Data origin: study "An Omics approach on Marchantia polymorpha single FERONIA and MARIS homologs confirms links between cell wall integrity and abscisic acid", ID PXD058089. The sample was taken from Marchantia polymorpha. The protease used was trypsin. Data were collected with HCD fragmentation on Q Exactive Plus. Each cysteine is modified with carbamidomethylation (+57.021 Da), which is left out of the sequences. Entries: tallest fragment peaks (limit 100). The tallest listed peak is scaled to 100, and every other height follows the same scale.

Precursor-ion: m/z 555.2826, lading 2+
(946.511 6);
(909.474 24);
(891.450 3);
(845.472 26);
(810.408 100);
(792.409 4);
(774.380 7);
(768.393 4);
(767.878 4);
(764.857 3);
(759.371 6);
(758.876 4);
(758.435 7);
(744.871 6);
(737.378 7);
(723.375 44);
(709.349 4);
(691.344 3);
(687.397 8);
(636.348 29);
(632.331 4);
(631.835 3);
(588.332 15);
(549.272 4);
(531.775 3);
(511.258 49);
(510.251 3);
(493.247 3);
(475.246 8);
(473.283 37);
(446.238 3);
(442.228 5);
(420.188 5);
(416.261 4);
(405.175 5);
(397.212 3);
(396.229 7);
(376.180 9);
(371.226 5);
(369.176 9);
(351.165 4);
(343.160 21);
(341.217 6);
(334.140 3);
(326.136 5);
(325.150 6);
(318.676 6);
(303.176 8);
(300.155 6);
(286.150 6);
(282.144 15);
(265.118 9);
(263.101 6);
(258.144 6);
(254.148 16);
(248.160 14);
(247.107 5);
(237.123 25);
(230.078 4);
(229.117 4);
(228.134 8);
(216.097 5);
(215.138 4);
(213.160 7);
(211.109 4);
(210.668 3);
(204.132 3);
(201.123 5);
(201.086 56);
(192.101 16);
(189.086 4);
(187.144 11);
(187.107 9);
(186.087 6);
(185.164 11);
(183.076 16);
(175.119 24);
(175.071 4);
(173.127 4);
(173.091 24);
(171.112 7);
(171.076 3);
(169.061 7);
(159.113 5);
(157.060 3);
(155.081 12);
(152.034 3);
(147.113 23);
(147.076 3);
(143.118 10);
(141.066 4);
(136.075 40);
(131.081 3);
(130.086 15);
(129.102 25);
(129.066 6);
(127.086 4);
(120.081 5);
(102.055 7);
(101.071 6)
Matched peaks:
101.071	imm. Q
102.055	a1
136.075	imm. Y
143.118	int AV-CO
147.076	int SS-CO
157.060	int SS-H2O
159.113	int VS-CO
171.112	int AV
173.091	a2
175.071	int SS
175.119	y1
183.076	b2-H2O
187.107	int VS
201.086	b2
258.144	int AVS
282.144	b3-H2O
286.150	y2-NH3
300.155	b3
303.176	y2
318.676	y5 2+
369.176	b4-H2O
416.261	y3
446.238	y8-H2O 2+
473.283	y4
636.348	y5
723.375	y6
810.408	y7
909.474	y8
Plausible peptides:
- EAVSSYGIQR, probability 0.99
PTMs: none | Molecular formula: C47H76N14O17 | Precursor error: -0.6 ppm | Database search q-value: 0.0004 | Order taken from the database: E1-A2
Probably mixed in: YTSAVIVNDK/2 at m/z 555.30, with y1 147.113, b2 265.118, y3 376.180, y5 588.332, y7 758.435, y8 845.472